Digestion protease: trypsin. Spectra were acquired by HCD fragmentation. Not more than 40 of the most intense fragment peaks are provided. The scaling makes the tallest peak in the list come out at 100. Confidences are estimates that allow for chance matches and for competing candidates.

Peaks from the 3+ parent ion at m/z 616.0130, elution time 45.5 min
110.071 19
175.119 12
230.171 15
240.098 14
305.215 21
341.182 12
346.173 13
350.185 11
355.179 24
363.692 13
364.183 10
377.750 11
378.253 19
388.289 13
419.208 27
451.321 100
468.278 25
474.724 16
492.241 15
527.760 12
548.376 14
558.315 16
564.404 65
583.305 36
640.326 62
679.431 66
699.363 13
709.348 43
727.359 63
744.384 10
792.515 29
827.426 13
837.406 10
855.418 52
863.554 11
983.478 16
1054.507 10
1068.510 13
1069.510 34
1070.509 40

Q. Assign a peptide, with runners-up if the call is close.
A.
1. (+304.21)-YDGSQQALDLK(+304.21) (near certain, 99%)

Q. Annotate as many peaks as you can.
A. y1 451.321, y2 564.404, y3 679.431, y4 792.515, y5 863.554, b1 468.278, b2 583.305, b3 640.326, b4 727.359, b5 855.418, b6 983.478, b7 1054.507, b4-H2O 709.348, b5-H2O 837.406, a4 699.363, a5 827.426, cleaved tag 305.215

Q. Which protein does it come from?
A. Nuclear RNA export factor 1 (NXF1, Q9UBU9), residues 220 to 230.

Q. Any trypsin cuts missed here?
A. No site was missed.

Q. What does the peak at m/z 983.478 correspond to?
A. The peak at m/z 983.478 is the ion b6, which here means the first 6 residues (YDGSQQ), charge 1+.